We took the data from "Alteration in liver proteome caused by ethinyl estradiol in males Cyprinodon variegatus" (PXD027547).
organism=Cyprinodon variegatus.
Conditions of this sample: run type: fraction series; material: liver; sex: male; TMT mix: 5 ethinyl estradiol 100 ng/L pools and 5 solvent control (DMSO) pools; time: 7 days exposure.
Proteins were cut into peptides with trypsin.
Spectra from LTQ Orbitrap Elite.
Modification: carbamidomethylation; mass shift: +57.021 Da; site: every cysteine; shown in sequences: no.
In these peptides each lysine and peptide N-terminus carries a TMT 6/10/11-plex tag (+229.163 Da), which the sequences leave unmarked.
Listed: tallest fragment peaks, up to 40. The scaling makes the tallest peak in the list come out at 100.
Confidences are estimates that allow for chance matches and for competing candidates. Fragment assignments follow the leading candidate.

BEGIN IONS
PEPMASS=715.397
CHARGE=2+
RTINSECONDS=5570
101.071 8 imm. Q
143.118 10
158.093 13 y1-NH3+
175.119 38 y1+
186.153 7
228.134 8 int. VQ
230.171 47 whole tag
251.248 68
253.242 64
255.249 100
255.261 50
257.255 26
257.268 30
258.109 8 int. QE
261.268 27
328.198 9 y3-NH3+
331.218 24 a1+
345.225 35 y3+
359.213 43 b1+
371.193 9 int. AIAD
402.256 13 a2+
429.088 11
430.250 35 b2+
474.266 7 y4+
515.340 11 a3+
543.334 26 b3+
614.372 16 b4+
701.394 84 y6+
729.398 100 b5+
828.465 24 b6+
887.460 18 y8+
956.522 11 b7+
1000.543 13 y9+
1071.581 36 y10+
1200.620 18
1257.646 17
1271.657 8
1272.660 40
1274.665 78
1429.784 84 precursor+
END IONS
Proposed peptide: EAIADVQEGIR - confident
Theoretical neutral mass: 1428.7775 Da | Backbone bonds with an ion: 9 of 10 | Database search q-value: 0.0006 | Protein: Adenylate kinase 2, mitochondrial (AK2, A0A3Q2DCP3) | Protein positions: 9-19 | Species: Cyprinodon variegatus | Stretches of unproven order: G9-I10